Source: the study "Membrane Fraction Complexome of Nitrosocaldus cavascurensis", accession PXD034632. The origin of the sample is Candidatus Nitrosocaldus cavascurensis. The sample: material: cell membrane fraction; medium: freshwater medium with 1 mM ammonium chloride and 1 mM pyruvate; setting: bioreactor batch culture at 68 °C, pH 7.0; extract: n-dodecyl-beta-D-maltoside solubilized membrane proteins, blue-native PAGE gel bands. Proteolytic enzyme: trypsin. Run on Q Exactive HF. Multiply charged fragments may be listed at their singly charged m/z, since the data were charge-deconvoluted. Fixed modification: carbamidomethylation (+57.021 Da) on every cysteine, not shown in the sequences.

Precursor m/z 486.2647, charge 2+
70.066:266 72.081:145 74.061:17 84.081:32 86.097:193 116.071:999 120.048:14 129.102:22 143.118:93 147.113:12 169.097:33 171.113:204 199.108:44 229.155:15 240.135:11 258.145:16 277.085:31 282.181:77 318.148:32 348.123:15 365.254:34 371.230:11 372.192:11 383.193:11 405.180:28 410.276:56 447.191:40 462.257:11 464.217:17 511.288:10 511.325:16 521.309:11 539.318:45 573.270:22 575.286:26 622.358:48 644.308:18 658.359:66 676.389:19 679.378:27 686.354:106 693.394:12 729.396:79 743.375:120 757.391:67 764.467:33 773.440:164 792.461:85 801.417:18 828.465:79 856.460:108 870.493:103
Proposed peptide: VAM[Oxidation]EKPAIP, 0.99
PTMs: oxidation on M3
Formula: C43H74N10O13S
Calculated monoisotopic mass: 970.5158 Da
Mass error: -0.9 ppm
Matched intensity: 74%
Backbone bonds with an ion: 6 of 8
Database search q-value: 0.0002
Protein's organism: Candidatus Nitrosocaldus
Observed mass: 970.515 Da
Fragment annotation: 70.07 immonium P, 72.08 immonium V, 84.08 immonium K-NH3, 86.10 immonium L/I, 116.07 y1, 143.12 a2, 169.10 internal PA, 171.11 b2, 229.16 y2, 240.14 internal EK-H2O, 258.15 internal EK, 277.09 internal M[Oxidation]E, 282.18 y3-H2O, 318.15 b3, 348.12 internal AM[Oxidation]E, 372.19 b7^2+, 383.19 b4-CH4SO, 405.18 internal M[Oxidation]EK, 410.28 internal KPAI, 447.19 b4, 511.29 b5-CH4SO, 575.29 b5, 679.38 b7-CH4SO, 743.38 b7, 792.46 b8-CH4SO, 801.42 y7, 828.47 a8, 856.46 b8